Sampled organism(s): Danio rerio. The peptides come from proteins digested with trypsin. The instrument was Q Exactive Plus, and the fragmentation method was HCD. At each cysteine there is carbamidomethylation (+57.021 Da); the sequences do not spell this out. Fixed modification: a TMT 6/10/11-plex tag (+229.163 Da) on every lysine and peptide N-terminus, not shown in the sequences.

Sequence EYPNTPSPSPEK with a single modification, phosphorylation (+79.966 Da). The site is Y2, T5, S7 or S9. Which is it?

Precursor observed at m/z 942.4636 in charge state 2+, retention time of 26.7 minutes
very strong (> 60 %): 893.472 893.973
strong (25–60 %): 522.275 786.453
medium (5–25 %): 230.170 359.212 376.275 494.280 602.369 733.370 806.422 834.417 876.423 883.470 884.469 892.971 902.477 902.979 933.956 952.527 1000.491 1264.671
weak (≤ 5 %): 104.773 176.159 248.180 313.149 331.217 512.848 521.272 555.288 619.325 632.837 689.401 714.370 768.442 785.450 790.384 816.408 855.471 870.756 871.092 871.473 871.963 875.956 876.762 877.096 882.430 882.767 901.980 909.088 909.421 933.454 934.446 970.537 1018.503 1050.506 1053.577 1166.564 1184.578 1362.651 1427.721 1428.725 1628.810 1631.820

Result: site S7, EYPNTPS[Phospho]PSPEK. ion(s): b5 at 834.417 and y7 at 1050.506 | fits: S7 | does not fit: T5. The evidence from y4 at 689.401 and y5 at 786.453 fits S7 and not S9. Modification at S7 explains b2 at 522.275, b4 at 733.370 and b5 at 834.417; modification at Y2 does not.

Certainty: very high, 98%
Marked peaks: y1 (376.275), y3 (602.369), y4 (689.401), y5 (786.453), y7 (1050.506), y10 (1362.651), b1 (359.212), b2 (522.275), b3 (619.325), b4 (733.370), b5 (834.417), y5-H2O (768.442), y6-H3PO4 (855.471), y7-H3PO4 (952.527), y8-H3PO4 (1053.577), y10-H3PO4 (1264.671), y10-H3PO4^2 (632.837), y11-H3PO4 (1427.721), y11-H3PO4^2 (714.370), b5-H2O (816.408), b7-H3PO4 (1000.491), b9-H3PO4 (1184.578), a1 (331.217), a2 (494.280), a5 (806.422), p-H3PO4^2 (893.472), p-H2O^2 (933.454), PNT internal (313.149), tag ion (230.170), p-H3PO4^2 iso1 (893.973), p-H2O^2 iso1 (933.956), y11-H3PO4 iso1 (1428.725)